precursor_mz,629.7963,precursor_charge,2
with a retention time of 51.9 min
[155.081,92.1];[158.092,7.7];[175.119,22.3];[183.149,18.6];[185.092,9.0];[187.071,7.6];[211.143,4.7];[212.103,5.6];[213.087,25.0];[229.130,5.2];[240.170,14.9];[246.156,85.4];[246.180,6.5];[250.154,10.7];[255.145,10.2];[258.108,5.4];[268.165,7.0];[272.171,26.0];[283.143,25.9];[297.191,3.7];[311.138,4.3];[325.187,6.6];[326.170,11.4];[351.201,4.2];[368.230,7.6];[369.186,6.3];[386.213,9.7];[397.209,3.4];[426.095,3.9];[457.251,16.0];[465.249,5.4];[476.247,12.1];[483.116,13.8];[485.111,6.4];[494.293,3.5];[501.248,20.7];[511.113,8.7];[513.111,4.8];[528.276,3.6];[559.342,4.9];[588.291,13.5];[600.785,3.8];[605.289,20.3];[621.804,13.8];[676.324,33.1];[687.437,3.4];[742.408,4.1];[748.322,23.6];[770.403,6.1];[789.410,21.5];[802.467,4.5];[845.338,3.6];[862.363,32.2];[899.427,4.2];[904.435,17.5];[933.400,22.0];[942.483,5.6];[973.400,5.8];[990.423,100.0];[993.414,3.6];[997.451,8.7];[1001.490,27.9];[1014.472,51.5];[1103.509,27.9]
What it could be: {"AGEPDLAETEAR": "very strong"}
Modifications: none; Elemental formula: C51H83N15O22; Calculated monoisotopic mass: 1257.5837 Da; Mass error: -4.5 ppm; Bond coverage: 8 of 11; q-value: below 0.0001; From protein: Choline sulfatase (betC-2, Q5LRB5); Protein positions: 432-443; Measured neutral mass: 1257.578 Da; Order taken from the database: A1-E3, T9-E10
Peak labels:
[155.081,92.1] (?);[158.092,7.7] (y1-NH3);[175.119,22.3] (y1);[183.149,18.6] (?);[185.092,9.0] (?);[187.071,7.6] (?);[211.143,4.7] (?);[212.103,5.6] (?);[213.087,25.0] (?);[229.130,5.2] (y2-NH3);[240.170,14.9] (?);[246.156,85.4] (y2);[246.180,6.5] (?);[250.154,10.7] (?);[255.145,10.2] (?);[258.108,5.4] (b3);[268.165,7.0] (?);[272.171,26.0] (?);[283.143,25.9] (?);[297.191,3.7] (?);[311.138,4.3] (?);[325.187,6.6] (?);[326.170,11.4] (internal-PDL);[351.201,4.2] (?);[368.230,7.6] (?);[369.186,6.3] (?);[386.213,9.7] (?);[397.209,3.4] (internal-PDLA);[426.095,3.9] (?);[457.251,16.0] (?);[465.249,5.4] (?);[476.247,12.1] (y4);[483.116,13.8] (?);[485.111,6.4] (?);[494.293,3.5] (?);[501.248,20.7] (y9++);[511.113,8.7] (?);[513.111,4.8] (?);[528.276,3.6] (?);[559.342,4.9] (?);[588.291,13.5] (?);[600.785,3.8] (?);[605.289,20.3] (y5);[621.804,13.8] (?);[676.324,33.1] (y6);[687.437,3.4] (?);[742.408,4.1] (?);[748.322,23.6] (?);[770.403,6.1] (?);[789.410,21.5] (y7);[802.467,4.5] (?);[845.338,3.6] (?);[862.363,32.2] (?);[899.427,4.2] (?);[904.435,17.5] (y8);[933.400,22.0] (?);[942.483,5.6] (?);[973.400,5.8] (?);[990.423,100.0] (?);[993.414,3.6] (?);[997.451,8.7] (?);[1001.490,27.9] (y9);[1014.472,51.5] (?);[1103.509,27.9] (?)
Probably co-isolated: GPIGANC[Carbamidomethyl]MANPR/2 at m/z 629.29, with 155.08 [b2] | 268.17 [b3] | 272.17 [y2] | 325.19 [b4] | 386.21 [y3] | 457.25 [y4] | 588.29 [y5] | 748.32 [y6] | 862.36 [y7] | 933.40 [y8] | 990.42 [y9] | 1103.51 [y10]

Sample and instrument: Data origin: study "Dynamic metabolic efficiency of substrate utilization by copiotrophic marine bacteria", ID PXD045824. Organisms in this study: Alteromonas macleodii and Ruegeria pomeroyi DSS-3. Sample conditions: strain: DSS-3; material: cells; medium: acetate. The proteins underwent trypsin digestion. The mass spectrometer used for acquisition was Orbitrap Fusion.